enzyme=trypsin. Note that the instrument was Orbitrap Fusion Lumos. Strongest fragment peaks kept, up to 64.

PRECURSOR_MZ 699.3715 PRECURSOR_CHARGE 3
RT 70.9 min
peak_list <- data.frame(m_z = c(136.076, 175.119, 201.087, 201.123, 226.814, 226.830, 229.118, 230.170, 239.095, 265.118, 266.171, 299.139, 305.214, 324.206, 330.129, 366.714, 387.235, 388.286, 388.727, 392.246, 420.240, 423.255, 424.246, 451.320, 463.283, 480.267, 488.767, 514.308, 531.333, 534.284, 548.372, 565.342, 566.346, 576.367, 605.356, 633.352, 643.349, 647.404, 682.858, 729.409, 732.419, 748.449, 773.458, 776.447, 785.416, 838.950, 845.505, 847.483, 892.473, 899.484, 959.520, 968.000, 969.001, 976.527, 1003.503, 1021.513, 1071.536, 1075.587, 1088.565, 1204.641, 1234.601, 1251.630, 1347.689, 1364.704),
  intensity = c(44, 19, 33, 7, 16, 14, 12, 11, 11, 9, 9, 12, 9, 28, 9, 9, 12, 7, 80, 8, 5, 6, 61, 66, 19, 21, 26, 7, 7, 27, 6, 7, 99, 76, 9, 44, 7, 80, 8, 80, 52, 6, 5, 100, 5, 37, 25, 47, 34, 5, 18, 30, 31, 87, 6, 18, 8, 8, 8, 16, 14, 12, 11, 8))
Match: [TMTpro]-SALAEAEVEYYDK[TMTpro]
Reliability: confident
Modified residues: a TMTpro tag on the N-terminus and a TMTpro tag on K13
Chemical formula: C82[13C]14H148N16[15N]4O31
Precursor error: -2.1 ppm
Intensity explained: 54%
Bonds covered: 12 of 12
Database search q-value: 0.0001
Residues whose order the peaks leave open: none
Assignments:
m/z 776.447: b5
m/z 566.346: y2
m/z 976.527: b7
m/z 729.409: y3
m/z 647.404: b4
m/z 576.367: b3
m/z 451.320: y1
m/z 847.483: b6
m/z 136.076: Imm-Y
m/z 892.473: y4
m/z 201.087: int. AE
m/z 463.283: b2
m/z 1021.513: y5
m/z 1204.641: b9
m/z 229.118: int. EV
m/z 305.214: cleaved tag
m/z 330.129: int. EAE
m/z 1075.587: b8
m/z 392.246: b1
m/z 201.123: int. EV-CO
m/z 548.372: a3
m/z 748.449: a5
m/z 1003.503: y5-H2O
Probably mixed in: [TMTpro]-DNVVIYEGELESLRR, 3+, precursor 699.38. Ions: y1 175.119, y4 531.333, b2 534.284, b3 633.352, b4 732.419, y6 773.458, b5 845.505, y8 959.520, y9 1088.565, y10 1251.630